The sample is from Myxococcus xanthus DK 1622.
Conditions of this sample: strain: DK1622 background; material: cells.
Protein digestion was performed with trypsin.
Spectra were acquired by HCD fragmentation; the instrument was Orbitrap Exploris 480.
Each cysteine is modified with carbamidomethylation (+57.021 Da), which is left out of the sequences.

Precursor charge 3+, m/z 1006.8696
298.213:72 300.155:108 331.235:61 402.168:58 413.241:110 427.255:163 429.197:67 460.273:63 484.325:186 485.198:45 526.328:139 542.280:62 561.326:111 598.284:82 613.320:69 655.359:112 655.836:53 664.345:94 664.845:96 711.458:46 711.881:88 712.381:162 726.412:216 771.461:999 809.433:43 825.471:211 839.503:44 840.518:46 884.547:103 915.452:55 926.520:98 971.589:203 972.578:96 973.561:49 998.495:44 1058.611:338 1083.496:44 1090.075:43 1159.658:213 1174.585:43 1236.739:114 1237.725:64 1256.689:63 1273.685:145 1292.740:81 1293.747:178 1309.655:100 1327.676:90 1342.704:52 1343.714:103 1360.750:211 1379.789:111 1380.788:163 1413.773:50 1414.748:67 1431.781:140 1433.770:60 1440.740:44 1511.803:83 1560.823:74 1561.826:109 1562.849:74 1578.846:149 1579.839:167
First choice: IIAEVEAVTGDQTIFASNTSSIPITELAK 0.99
Modified residues: none
Formula: C133H220N32O47
Calculated mass: 3017.5809 Da
Precursor mass error: +2.0 ppm
Explained intensity: 65%
Cleavages seen: 20 of 28
From protein: enoyl-CoA hydratase (fadJ, Q1D1F2)
Residues: 447-475
Organism: Myxococcus xanthus
Observed mass: 3017.587 Da
Order not fixed by the main ion series: I1-A3, G10-T13, P23-I24, L27-K29
Peak labels: 298.213: b3+ | 331.235: y3+ | 413.241: internal-IAEV | 427.255: b4+ | 429.197: internal-AEVE | 460.273: y4+ | 526.328: b5+ | 561.326: y5+ | 655.359: b6+ | 726.412: b7+ | 771.461: y7+ | 825.471: b8+ | 884.547: y8+ | 926.520: b9+ | 971.589: y9+ | 1058.611: y10+ | 1159.658: y11+ | 1256.689: y12-NH3+ | 1273.685: y12+ | 1309.655: b13-H2O+ | 1327.676: b13+ | 1342.704: y13-H2O+ | 1343.714: y13-NH3+ | 1360.750: y13+ | 1413.773: y14-H2O+ | 1414.748: y14-NH3+ | 1431.781: y14+ | 1440.740: b14+ | 1560.823: y15-H2O+ | 1561.826: y15-NH3+ | 1578.846: y15+ | 1579.839: y15+ iso1
Likely interfering peptide: LGETTMSGPWLQNLPIVR, 2+, precursor 1006.54. Ions: 300.155: b3+ | 484.325: y4+ | 1292.740: y11+ | 1379.789: y12+